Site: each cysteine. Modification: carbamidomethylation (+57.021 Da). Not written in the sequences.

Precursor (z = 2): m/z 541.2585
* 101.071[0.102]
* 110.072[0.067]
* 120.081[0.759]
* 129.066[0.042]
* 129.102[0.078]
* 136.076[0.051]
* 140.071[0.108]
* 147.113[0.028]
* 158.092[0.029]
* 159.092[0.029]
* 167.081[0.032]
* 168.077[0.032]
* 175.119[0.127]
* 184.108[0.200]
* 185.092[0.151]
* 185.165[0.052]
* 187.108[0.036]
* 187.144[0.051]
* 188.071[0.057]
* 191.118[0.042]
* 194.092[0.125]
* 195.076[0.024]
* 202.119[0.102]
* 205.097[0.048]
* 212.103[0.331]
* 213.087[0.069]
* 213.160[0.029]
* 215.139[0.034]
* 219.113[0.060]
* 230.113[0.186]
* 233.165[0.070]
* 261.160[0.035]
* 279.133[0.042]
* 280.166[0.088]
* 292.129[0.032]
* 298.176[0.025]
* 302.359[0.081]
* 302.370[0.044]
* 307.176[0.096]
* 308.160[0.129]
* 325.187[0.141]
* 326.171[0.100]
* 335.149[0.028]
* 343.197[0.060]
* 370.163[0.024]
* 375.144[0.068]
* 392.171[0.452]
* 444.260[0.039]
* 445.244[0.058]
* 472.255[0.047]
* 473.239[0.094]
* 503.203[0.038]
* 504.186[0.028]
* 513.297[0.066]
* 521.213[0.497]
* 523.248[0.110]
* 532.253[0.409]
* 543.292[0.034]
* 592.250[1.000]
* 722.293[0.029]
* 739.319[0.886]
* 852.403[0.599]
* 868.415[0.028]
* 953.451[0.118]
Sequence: QTLFAEGCR
Confidence: confident, 99%
Modified residues: only the fixed ones; Chemical formula: C45H72N14O15S; Calculated monoisotopic mass: 1080.5022 Da; Error: +0.2 ppm; Matched intensity: 77%; Cleavages seen: 8 of 8; Order not shown by the fragments: none
Assignments: 101.071 = a1; 120.081 = imm(F); 158.092 = y1-NH3; 175.119 = y1; 187.144 = internal-TL-CO; 191.118 = internal-FA-CO; 202.119 = a2; 212.103 = b2-H2O; 213.087 = b2-NH3; 215.139 = internal-TL; 219.113 = internal-FA; 230.113 = b2; 233.165 = internal-LF-CO; 261.160 = internal-LF; 325.187 = b3-H2O; 326.171 = b3-NH3; 335.149 = y2; 343.197 = b3; 370.163 = y6++; 375.144 = y3-NH3; 392.171 = y3; 472.255 = b4-H2O; 473.239 = b4-NH3; 503.203 = y4-H2O; 504.186 = y4-NH3; 521.213 = y4; 532.253 = parent-H2O++; 543.292 = b5-H2O; 592.250 = y5; 722.293 = y6-NH3; 739.319 = y6; 852.403 = y7; 953.451 = y8

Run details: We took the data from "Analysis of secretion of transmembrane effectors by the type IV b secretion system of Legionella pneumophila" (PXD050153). The origin of the sample is Legionella pneumophila. Enzymatic digestion was performed using trypsin. Which instrument and fragmentation? Q Exactive and HCD.